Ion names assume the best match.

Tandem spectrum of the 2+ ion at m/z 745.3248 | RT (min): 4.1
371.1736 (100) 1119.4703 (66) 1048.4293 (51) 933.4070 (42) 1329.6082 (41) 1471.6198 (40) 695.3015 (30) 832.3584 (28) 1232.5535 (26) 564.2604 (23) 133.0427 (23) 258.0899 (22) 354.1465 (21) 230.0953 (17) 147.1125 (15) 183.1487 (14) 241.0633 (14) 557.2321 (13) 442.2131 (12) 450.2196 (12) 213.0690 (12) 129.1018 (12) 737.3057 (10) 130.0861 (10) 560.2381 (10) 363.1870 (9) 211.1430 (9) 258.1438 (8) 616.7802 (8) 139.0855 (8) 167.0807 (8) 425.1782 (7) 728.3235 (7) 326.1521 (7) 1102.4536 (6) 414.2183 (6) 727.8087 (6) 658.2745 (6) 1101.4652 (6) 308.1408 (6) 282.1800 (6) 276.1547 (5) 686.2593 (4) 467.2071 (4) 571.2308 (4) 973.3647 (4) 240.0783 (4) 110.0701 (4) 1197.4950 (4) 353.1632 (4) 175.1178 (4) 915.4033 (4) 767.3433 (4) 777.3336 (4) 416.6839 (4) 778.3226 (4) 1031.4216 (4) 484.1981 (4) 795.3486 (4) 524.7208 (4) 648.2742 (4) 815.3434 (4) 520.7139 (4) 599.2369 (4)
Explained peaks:
147.11,y1 +K
276.15,y2 +E
363.19,y3 +S
450.22,y4 +S
564.26,y5 +N
695.30,y6 +M
832.36,y7 +H
416.68,y7^2+
933.41,y8 +T
467.21,y8^2+
1048.43,y9 +D
524.72,y9^2+
1119.47,y10 +A
560.24,y10^2+
1232.55,y11 +L
616.78,y11^2+
1329.61,y12 +P
258.09,b2 +C(cam)P
371.17,b3 +L
442.21,b4 +A
557.23,b5 +D
795.35,b7 +TH
520.71,b9^2+ +MN
129.10,y1-H2O
130.09,y1-NH3
258.14,y2-H2O
915.40,y8-H2O
1101.47,y10-H2O
1102.45,y10-NH3
240.08,b2-H2O
353.16,b3-H2O
777.33,b7-H2O
599.24,b11-NH3^2+
133.04,a1
230.10,a2
414.22,a4
767.34,a7
183.15,internal PL-CO
211.14,internal PL
282.18,internal PLA
425.18,internal ADTH
484.20,internal THMN
110.07,imm(H)
Leading candidate: C(cam)PLADTHMNSSEK, probability 99%
Chemical formula: C59H96N18O23S2; Calculated monoisotopic mass: 1488.6337 Da; Precursor mass error: +0.9 ppm; Matched intensity: 79%; Cleavages seen: 12 of 12; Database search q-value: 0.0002; Precursor neutral mass: 1488.635 Da; Order not fixed by the main ion series: none

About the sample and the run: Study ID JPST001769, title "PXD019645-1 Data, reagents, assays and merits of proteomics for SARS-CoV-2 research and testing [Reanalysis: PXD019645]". Protease for the digest: trypsin. The peptides were measured on Orbitrap Fusion Lumos.